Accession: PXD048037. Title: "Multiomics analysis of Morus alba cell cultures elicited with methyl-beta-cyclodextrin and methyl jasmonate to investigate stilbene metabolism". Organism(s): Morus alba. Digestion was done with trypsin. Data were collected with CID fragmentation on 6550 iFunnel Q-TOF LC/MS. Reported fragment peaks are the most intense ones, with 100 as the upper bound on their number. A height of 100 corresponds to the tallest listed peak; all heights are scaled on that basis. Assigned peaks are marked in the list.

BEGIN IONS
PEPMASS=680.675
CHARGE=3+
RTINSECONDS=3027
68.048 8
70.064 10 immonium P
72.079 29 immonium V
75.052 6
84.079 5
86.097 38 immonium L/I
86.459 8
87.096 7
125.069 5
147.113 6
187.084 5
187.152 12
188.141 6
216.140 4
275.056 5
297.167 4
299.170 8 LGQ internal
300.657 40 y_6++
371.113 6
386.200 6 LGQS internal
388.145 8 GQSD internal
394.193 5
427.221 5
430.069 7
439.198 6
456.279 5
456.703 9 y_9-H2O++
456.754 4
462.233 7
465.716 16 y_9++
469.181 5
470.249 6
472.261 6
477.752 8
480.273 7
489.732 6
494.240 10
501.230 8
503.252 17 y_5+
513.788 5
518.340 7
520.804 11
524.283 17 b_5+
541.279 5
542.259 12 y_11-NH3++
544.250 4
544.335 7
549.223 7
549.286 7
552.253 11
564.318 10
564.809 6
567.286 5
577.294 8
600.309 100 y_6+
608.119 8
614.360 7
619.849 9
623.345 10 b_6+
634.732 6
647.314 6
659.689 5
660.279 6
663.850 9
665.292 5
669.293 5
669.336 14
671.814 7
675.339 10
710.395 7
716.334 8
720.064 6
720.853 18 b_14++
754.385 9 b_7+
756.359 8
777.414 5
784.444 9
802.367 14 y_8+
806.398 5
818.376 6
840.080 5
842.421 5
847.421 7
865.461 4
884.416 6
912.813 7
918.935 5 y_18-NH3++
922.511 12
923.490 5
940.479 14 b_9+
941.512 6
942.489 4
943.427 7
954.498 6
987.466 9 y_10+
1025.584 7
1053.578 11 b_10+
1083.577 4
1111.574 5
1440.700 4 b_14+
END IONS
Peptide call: VSTVHVMSVLGQSDPPSSGR
How sure: 0.90
Modifications: none | Observed mass: 2039.003 Da